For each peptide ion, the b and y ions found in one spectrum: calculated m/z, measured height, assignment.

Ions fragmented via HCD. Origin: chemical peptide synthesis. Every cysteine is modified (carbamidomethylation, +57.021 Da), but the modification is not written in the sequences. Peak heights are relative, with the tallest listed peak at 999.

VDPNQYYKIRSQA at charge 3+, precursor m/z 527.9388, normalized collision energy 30
(215.103,190) [b2]
(351.716,20) [y6++]
(461.247,70) [y4]
(514.780,20) [y8++]
(574.331,80) [y5]
(578.809,60) [y9++]
(635.831,190) [y10++]
(684.357,999) [y11++]
(702.426,50) [y6]
(741.870,200) [y12++]
(865.489,60) [y7]
(1028.552,50) [y8]
(1156.611,30) [y9]
(1270.654,20) [y10]

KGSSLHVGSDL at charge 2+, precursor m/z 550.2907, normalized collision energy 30
(132.102,150) [y1]
(186.124,70) [b2]
(247.129,250) [y2]
(305.669,190) [b6++]
(334.161,70) [y3]
(355.203,110) [b7++]
(383.714,100) [b8++]
(391.182,110) [y4]
(427.230,190) [b9++]
(473.272,110) [b5]
(484.743,999) [b10++]
(490.251,160) [y5]
(610.331,410) [b6]
(627.310,130) [y6]
(709.399,300) [b7]
(740.394,40) [y7]
(766.421,60) [b8]
(853.453,60) [b9]
(914.458,100) [y9]
(968.480,70) [b10]
(971.479,420) [y10]

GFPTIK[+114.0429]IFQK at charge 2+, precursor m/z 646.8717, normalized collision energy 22
(147.113,20) [y1]
(205.097,20) [b2]
(275.171,10) [y2]
(422.240,20) [y3]
(535.324,20) [y4]
(544.827,999) [y8++]
(618.361,10) [y9++]
(758.420,10) [b6]
(777.462,60) [y5]
(871.504,10) [b7]
(890.546,20) [y6]
(991.594,30) [y7]
(1018.572,10) [b8]
(1088.646,70) [y8]
(1146.631,20) [b9]

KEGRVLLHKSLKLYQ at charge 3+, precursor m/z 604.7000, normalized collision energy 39
(147.076,999) [y1]
(258.145,13) [b2]
(310.140,372) [y2]
(342.214,64) [b6++]
(398.756,26) [b7++]
(467.285,307) [b8++]
(471.267,103) [b4]
(508.798,38) [y8++]
(531.333,307) [b9++]
(551.319,103) [y4]
(570.336,51) [b5]
(574.849,192) [b10++]
(631.391,167) [b11++]
(664.403,51) [y5]
(683.420,205) [b6]
(695.438,141) [b12++]
(751.435,179) [y6]
(751.980,115) [b13++]
(796.504,436) [b7]
(833.512,26) [b14++]
(842.499,26) [y14++]
(879.530,90) [y7]
(933.563,372) [b8]
(1061.658,77) [b9]
(1261.774,51) [b11]

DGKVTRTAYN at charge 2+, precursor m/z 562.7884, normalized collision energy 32
(133.061,320) [y1]
(173.056,30) [b2]
(296.124,100) [y2]
(301.151,140) [b3]
(400.219,240) [b4]
(415.230,130) [b8++]
(476.764,120) [y8++]
(496.762,130) [b9++]
(505.275,130) [y9++]
(624.310,100) [y5]
(725.358,789) [y6]
(758.416,50) [b7]
(824.426,999) [y7]
(829.453,190) [b8]
(992.516,170) [b9]

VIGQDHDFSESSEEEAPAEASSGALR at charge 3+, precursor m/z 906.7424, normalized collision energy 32
(175.119,40) [y1]
(213.160,50) [b2]
(288.203,10) [y2]
(416.262,30) [y4]
(479.751,250) [y10++]
(503.294,50) [y5]
(515.270,30) [y11++]
(564.751,10) [b10++]
(590.326,110) [y6]
(608.267,10) [b11++]
(650.326,20) [b6]
(661.363,180) [y7]
(716.305,20) [b13++]
(765.353,50) [b7]
(780.826,30) [b14++]
(790.405,160) [y8]
(845.347,20) [b15++]
(861.442,140) [y9]
(912.421,60) [b8]
(958.495,999) [y10]
(999.453,40) [b9]
(1029.532,160) [y11]
(1128.496,80) [b10]
(1158.575,70) [y12]
(1215.528,50) [b11]
(1287.618,30) [y13]
(1302.560,30) [b12]
(1431.602,40) [b13]
(1560.645,30) [b14]
(1689.688,30) [b15]
(1760.725,40) [b16]

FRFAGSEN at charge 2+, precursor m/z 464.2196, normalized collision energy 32
(133.061,999) [y1]
(262.103,30) [y2]
(304.177,140) [b2]
(333.672,20) [b6++]
(451.245,60) [b3]
(522.282,170) [b4]
(579.304,310) [b5]
(666.336,370) [b6]
(780.363,20) [y7]
(795.378,649) [b7]

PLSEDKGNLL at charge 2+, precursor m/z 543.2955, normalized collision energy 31
(132.102,90) [y1]
(211.144,450) [b2]
(245.186,80) [y2]
(298.176,100) [b3]
(421.206,50) [b8++]
(427.219,40) [b4]
(477.748,50) [b9++]
(542.246,80) [b5]
(544.345,70) [y5]
(659.372,120) [y6]
(670.341,50) [b6]
(788.415,90) [y7]
(841.405,110) [b8]
(875.447,999) [y8]
(954.489,60) [b9]
(988.531,370) [y9]

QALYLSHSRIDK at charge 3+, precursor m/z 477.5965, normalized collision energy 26
(147.113,80) [y1]
(200.103,70) [b2]
(262.140,20) [y2]
(309.682,20) [y5++]
(313.187,30) [b3]
(375.224,10) [y3]
(378.212,170) [y6++]
(421.728,470) [y7++]
(478.270,919) [y8++]
(531.325,20) [y4]
(559.801,999) [y9++]
(616.343,559) [y10++]
(618.357,160) [y5]
(642.838,110) [b11++]
(651.862,180) [y11++]
(755.416,90) [y6]
(842.448,120) [y7]
(955.532,30) [y8]